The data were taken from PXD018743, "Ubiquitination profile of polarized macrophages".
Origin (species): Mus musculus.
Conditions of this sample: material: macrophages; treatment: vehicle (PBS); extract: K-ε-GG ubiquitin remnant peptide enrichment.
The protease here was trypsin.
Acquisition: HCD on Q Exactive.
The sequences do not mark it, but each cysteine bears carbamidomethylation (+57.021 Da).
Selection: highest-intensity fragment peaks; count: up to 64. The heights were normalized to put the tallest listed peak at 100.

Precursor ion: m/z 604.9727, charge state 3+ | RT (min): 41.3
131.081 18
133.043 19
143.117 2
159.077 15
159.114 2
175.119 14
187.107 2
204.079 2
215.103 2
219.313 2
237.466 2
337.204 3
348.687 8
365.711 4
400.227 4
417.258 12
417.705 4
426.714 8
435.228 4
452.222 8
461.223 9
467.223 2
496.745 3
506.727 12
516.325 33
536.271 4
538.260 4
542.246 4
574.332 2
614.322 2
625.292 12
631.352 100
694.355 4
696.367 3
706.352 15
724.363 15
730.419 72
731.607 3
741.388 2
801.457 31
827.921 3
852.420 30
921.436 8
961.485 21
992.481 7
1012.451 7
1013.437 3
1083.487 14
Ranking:
1) SALEHSVQCAVDVK[+114.0429]R (0.99)
Chemical formula: C74H125N25O26S
Theoretical neutral mass: 1811.8948 Da
Share of listed intensity explained: 89%
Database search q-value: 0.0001
From protein: Catalase (Cat, P24270)
Precursor neutral mass: 1811.896 Da
Order taken from the database: S1-A2, L3-H5
Labelled peaks:
131.081 18 a2
133.043 19 C(cam) immonium
143.117 2 ?
159.077 15 b2
159.114 2 int SV-CO
175.119 14 y1
187.107 2 int SV
204.079 2 ?
215.103 2 int VD
219.313 2 ?
237.466 2 ?
337.204 3 ?
348.687 8 ?
365.711 4 y5(2+)
400.227 4 y2-NH3
417.258 12 y2
417.705 4 b8-H2O(2+)
426.714 8 b8(2+)
435.228 4 ?
452.222 8 int HSVQ
461.223 9 ?
467.223 2 int LEHS
496.745 3 ?
506.727 12 b9(2+)
516.325 33 y3
536.271 4 y8-H2O(2+)
538.260 4 b5
542.246 4 b10(2+)
574.332 2 ?
614.322 2 y4-NH3
625.292 12 b6
631.352 100 y4
694.355 4 ?
696.367 3 a7
706.352 15 b7-H2O
724.363 15 b7
730.419 72 y5
731.607 3 ?
741.388 2 ?
801.457 31 y6
827.921 3 y13(2+)
852.420 30 b8
921.436 8 ?
961.485 21 y7
992.481 7 ?
1012.451 7 b9
1013.437 3 ?
1083.487 14 b10